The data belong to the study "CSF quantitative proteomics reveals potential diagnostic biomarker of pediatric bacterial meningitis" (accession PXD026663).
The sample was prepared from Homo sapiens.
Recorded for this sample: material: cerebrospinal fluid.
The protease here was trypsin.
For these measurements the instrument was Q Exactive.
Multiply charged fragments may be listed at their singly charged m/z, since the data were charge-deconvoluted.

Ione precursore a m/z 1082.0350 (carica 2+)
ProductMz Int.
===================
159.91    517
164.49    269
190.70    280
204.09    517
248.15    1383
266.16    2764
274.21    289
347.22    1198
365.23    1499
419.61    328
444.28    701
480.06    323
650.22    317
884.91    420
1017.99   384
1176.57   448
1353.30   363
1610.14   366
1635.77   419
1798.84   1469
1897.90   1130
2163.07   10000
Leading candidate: HKVYAC[+57.0215]EVTHQGLSSPVTK with a sodium ion in place of a proton (+21.982 Da); the site is not settled (confidence 40%)
Labelled peaks: precursor (2163.07) | b2 (266.16) | b3 (365.23) | y16 (1798.84) | b2-H2O (248.15) | b3-H2O (347.22) | y17 (1897.90) | y4 (444.28) | y15 (1635.77)